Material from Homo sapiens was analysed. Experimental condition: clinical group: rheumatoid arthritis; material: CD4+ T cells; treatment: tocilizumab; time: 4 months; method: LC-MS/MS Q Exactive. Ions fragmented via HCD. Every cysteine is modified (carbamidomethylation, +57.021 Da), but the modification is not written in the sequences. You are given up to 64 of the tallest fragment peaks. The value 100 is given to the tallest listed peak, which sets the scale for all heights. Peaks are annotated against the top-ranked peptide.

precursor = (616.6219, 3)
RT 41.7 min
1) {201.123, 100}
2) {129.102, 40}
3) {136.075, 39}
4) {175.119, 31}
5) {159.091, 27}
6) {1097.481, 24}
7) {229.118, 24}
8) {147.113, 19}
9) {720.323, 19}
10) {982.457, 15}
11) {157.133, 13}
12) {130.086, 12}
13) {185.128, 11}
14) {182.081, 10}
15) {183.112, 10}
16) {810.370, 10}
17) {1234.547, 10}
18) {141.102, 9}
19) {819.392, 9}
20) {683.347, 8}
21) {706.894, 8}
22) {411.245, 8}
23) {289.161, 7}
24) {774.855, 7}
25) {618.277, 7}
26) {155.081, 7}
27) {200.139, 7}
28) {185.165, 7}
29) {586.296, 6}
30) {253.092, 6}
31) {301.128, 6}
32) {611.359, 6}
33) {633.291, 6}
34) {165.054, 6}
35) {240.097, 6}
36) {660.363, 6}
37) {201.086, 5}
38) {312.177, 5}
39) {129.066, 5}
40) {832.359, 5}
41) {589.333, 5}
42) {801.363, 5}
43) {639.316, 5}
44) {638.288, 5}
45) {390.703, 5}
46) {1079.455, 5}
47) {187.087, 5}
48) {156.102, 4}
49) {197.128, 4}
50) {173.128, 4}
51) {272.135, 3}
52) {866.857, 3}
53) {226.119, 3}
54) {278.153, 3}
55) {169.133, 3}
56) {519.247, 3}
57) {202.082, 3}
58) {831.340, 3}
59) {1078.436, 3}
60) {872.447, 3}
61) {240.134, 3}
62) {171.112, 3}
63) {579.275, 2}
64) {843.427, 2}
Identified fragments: 175.12 (y1 +R); 289.16 (y2 +N); 519.25 (y4 +TE); 633.29 (y5 +N); 720.32 (y6 +S); 819.39 (y7 +V); 982.46 (y8 +Y); 1097.48 (y9 +D); 1234.55 (y10 +H); 774.86 (y14 2+); 810.37 (y15 2+ +A); 229.12 (b2 +DL); 272.14 (y2-NH3); 1079.46 (y9-H2O); 801.36 (y15-H2O 2+); 201.12 (a2); 129.07 (int(AG)); 157.13 (int(LA-CO)); 185.13 (int(LA)); 202.08 (int(SN)); 253.09 (int(HD)); 136.08 (Y immonium)
Ranking:
1. DLAGGSLHDYVSNTENR - 0.99
Matched intensity: 54%
Protein: GTPase IMAP family member 1 (GIMAP1, Q8WWP7)
Location: 156-172
Neutral mass: 1846.844 Da
Order not fixed by the main ion series: D1-L2, G4-L7, T14-E15